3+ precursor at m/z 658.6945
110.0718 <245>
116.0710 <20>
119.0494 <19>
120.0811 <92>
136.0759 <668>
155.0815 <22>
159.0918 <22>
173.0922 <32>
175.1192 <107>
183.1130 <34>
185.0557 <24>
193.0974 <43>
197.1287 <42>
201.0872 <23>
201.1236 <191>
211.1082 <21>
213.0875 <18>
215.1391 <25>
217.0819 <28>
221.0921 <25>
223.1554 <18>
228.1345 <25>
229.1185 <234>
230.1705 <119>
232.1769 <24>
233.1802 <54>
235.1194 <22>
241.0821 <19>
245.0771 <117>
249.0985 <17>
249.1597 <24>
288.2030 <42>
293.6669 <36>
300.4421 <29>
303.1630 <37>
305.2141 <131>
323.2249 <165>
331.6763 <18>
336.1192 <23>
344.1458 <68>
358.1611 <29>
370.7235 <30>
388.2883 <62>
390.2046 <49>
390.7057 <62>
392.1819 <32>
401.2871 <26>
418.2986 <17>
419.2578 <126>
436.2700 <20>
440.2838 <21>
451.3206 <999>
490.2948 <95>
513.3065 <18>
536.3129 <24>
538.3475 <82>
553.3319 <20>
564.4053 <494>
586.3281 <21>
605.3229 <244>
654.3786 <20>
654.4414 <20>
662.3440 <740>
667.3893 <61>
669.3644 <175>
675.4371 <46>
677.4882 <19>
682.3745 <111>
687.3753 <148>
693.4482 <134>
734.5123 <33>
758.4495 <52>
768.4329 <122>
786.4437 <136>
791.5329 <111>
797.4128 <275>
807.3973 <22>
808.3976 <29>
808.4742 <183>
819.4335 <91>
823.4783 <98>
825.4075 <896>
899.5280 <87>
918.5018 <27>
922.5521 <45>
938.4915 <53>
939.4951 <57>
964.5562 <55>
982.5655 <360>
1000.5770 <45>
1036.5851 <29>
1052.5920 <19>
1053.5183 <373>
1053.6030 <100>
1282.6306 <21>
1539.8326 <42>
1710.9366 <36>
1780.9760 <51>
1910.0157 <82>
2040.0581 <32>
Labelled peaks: 136.0759 [Y immonium]; 193.0974 [int GY-CO]; 201.1236 [int ID-CO]; 217.0819 [int DE-CO]; 221.0921 [int GY]; 229.1185 [int ID]; 245.0771 [int DE]; 305.2141 [cleaved tag]; 336.1192 [int DGY]; 344.1458 [int DLD]; 358.1611 [int LDE]; 392.1819 [int YID]; 419.2578 [b1]; 451.3206 [y1]; 490.2948 [b2]; 564.4053 [y2]; 605.3229 [b3]; 662.3440 [b4]; 675.4371 [y3-H2O]; 693.4482 [y3]; 797.4128 [a5]; 807.3973 [b5-H2O]; 808.4742 [y4]; 825.4075 [b5]; 938.4915 [b6]; 939.4951 [b6 M+1]; 1036.5851 [y6]; 1053.5183 [b7]
Call: [TMTpro]-NADGYIDLDELK[TMTpro] - 99%
Mass error: +0.7 ppm
Source protein: Troponin C, slow skeletal and cardiac muscles (TNNC1, P63316)
Location: 107-118
Protein's organism: Homo sapiens

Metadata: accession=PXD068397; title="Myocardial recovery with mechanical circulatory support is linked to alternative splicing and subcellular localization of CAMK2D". Source organism: Homo sapiens. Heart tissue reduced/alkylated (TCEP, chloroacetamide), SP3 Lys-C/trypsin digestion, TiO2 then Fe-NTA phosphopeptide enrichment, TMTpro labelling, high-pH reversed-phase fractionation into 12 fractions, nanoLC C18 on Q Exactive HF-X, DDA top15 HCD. Protease used: trypsin. Acquisition was done on Q Exactive HF-X. The peak lists were processed by MaxQuant, which moves fragments of known charge to their 1+ m/z.